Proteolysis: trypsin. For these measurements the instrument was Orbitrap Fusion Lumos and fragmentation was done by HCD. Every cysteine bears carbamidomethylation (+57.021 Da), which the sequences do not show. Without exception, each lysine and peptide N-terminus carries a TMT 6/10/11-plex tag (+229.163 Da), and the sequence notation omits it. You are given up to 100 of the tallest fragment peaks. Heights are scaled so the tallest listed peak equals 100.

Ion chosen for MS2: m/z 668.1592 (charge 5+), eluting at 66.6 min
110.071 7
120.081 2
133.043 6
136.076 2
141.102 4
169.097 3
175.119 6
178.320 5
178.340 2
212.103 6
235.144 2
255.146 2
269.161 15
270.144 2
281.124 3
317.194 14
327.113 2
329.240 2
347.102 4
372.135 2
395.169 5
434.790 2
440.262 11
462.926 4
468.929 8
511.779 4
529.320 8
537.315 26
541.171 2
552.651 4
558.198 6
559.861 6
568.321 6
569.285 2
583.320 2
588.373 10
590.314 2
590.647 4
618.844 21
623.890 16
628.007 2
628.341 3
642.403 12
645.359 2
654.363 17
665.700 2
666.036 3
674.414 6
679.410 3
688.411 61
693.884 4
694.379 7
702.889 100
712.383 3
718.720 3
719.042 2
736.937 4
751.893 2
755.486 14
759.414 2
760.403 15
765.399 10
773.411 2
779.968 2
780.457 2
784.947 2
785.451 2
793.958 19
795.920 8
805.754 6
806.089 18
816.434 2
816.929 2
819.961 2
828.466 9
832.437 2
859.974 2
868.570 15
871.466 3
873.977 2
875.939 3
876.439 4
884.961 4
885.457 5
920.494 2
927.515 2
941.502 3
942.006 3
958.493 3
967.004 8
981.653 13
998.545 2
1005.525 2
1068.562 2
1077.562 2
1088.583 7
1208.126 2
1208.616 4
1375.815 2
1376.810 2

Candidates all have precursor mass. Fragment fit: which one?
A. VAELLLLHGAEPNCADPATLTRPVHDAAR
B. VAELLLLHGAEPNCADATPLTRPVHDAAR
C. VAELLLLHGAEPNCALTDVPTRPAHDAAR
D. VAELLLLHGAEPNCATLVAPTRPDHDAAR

The peptide is VAELLLLHGAEPNCADPATLTRPVHDAAR (A). The b and y ion matches total 28 for A, 26 for B, 20 for C and 20 for D.

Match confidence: 0.99
What each peak is: [(110.071, "immonium H"), (133.043, "immonium C(cam)"), (141.102, "int. PA-CO"), (169.097, "int. PA"), (175.119, "y1"), (212.103, "int. PN"), (270.144, "int. PAT"), (317.194, "y3"), (329.240, "b1"), (347.102, "int. CAD"), (372.135, "int. PNC"), (395.169, "int. HGAE"), (468.929, "y13+++"), (511.779, "y9++"), (529.320, "b3"), (558.198, "int. PNCAD"), (559.861, "b8++"), (568.321, "y10++"), (569.285, "y5"), (588.373, "b9++"), (618.844, "y11++"), (623.890, "b10++"), (642.403, "b4"), (645.359, "y12-H2O++"), (654.363, "y12++"), (679.410, "b11-H2O++"), (688.411, "b11++"), (693.884, "y13-H2O++"), (694.379, "y13-NH3++"), (702.889, "y13++"), (736.937, "b12++"), (751.893, "y14-NH3++"), (755.486, "b5"), (760.403, "y14++"), (765.399, "y7"), (784.947, "b13-H2O++"), (785.451, "b13-NH3++"), (793.958, "b13++"), (795.920, "y15++"), (868.570, "b6"), (873.977, "b14++"), (875.939, "y16++"), (876.439, "y16++ M+1"), (958.493, "b16-NH3++"), (967.004, "b16++"), (981.653, "b7"), (1005.525, "y9-NH3"), (1375.815, "b11"), (1376.810, "b11 M+1")]